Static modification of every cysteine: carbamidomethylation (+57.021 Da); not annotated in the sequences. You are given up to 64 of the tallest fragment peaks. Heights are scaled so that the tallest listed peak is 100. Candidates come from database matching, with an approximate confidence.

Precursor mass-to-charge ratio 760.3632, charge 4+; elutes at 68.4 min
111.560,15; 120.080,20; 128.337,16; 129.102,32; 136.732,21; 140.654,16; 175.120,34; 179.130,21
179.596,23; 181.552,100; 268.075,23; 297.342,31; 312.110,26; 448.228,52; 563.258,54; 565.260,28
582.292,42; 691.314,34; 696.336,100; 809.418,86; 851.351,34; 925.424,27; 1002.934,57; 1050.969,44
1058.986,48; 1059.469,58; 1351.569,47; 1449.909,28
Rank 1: NPELQNLLLDDFFKSAVENCQDSWR
Estimated confidence: fairly high
Other candidates: none in contention
Mods: only the fixed ones
Share of listed intensity explained: 52%
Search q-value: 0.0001
Taxon: Homo sapiens
Residues whose order the peaks leave open: N1-Q5, L9-K14, S15-N19, S23-W24
Fragment assignments: 175.12 (y1); 448.23 (y3); 563.26 (y4); 691.31 (y5); 851.35 (y6); 1351.57 (y11); 1058.99 (y17^2); 582.29 (b5); 696.34 (b6); 809.42 (b7); 565.26 (b5-NH3); 120.08 (immonium F)

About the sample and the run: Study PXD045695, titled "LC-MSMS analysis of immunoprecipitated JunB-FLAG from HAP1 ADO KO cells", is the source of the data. The sample under study is from Homo sapiens. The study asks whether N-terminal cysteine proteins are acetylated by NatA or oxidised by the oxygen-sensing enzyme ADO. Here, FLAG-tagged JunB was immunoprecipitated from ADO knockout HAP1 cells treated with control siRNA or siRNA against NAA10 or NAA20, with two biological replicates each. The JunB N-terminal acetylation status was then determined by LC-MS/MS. Conditions of this sample: strain: HAP1; material: cells; genotype: ADO knockout, transfected with JUNB-FLAG plasmid; health: chronic myelogenous leukemia derived cell line; treatment: non-targeting control siRNA; dose: 25 nM siRNA; medium: IMDM; extract: JUNB-FLAG immunoprecipitation (Flag-Trap), Arg-C digest. Instrument: Orbitrap Eclipse; fragmentation: HCD.